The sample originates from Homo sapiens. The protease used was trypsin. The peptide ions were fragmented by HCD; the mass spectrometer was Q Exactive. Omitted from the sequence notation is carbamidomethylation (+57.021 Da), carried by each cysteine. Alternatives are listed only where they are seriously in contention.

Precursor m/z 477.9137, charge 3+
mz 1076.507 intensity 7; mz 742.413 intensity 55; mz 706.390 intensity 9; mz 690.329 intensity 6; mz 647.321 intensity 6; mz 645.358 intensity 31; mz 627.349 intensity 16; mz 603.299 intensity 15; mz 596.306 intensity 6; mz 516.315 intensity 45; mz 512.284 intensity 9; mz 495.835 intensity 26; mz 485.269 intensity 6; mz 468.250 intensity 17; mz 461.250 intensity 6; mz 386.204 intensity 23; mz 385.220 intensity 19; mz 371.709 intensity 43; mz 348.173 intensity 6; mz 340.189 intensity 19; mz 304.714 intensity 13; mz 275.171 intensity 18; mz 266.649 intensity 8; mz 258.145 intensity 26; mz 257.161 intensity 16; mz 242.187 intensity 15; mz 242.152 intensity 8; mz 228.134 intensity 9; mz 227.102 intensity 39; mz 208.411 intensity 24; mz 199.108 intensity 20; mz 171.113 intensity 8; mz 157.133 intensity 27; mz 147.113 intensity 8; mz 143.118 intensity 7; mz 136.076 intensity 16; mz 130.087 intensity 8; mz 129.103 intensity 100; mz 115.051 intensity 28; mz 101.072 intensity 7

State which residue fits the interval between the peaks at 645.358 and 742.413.
Gap: 97.055 | Match: proline (P) | Residue mass: 97.053

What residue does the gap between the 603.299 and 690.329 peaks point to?
The spacing comes out at 87.030. That corresponds to serine (S), residue mass 87.032.

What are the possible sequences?
(+43.01)-ALKSCSPELQQK
P(correct): 0.90

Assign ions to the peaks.
  101.072 immonium Q
  115.051 b1
  129.103 y1-H2O
  130.087 y1-NH3
  147.113 y1
  199.108 int(PE-CO)
  227.102 int(PE)
  228.134 b2
  242.152 int(LQ)
  242.187 int(LK)
  257.161 y2-H2O
  258.145 y2-NH3
  275.171 y2
  340.189 int(PEL)
  371.709 y6++
  385.220 y3-H2O
  386.204 y3-NH3
  516.315 y4
  596.306 int(PELQQ)
  603.299 b5
  627.349 y5-H2O
  645.358 y5
  690.329 b6
  742.413 y6
  1076.507 y9